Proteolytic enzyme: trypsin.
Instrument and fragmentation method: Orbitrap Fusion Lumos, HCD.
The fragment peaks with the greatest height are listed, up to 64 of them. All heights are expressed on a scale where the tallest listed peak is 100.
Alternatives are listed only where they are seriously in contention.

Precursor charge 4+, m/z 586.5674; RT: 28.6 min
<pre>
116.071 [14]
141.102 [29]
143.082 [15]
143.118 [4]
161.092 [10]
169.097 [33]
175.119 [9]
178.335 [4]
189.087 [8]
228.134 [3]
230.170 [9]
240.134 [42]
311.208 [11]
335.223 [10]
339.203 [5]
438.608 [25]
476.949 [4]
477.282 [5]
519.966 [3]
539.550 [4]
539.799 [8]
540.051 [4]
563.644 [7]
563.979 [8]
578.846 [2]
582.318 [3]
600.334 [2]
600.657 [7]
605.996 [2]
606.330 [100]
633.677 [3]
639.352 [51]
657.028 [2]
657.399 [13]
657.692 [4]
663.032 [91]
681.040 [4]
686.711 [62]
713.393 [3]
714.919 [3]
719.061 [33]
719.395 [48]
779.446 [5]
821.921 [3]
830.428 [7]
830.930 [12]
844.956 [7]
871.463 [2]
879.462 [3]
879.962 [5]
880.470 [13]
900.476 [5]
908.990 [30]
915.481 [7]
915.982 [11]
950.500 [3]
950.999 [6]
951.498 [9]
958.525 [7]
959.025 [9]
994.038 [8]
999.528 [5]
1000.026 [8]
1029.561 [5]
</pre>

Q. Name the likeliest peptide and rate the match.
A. STPAAVGAMEDK(tmt)SAEHK(tmt)R (0.99)

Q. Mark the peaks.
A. [(606.330, "y12³⁺"), (663.032, "y14³⁺"), (686.711, "y15³⁺"), (639.352, "y13³⁺"), (719.395, "y16³⁺ isotope"), (240.134, "internal PAA"), (169.097, "internal PA"), (719.061, "y16³⁺"), (908.990, "y12²⁺"), (141.102, "internal PA-CO"), (438.608, "y7³⁺"), (143.082, "internal AA"), (161.092, "a2"), (335.223, "y3²⁺"), (959.025, "y13²⁺ isotope"), (175.119, "y1"), (230.170, "tag ion"), (994.038, "y14²⁺"), (539.799, "y16⁴⁺ isotope"), (563.979, "y10³⁺ isotope"), (189.087, "b2"), (844.956, "y10²⁺"), (958.525, "y13²⁺"), (563.644, "y10³⁺"), (1029.561, "y15²⁺"), (779.446, "y9²⁺"), (900.476, "y12-NH3²⁺"), (339.203, "internal PAAV"), (477.282, "y8³⁺ isotope"), (476.949, "y8³⁺"), (540.051, "y16⁴⁺ 2nd isotope"), (539.550, "y16⁴⁺"), (714.919, "y8²⁺"), (519.966, "y9³⁺"), (228.134, "internal AVG")]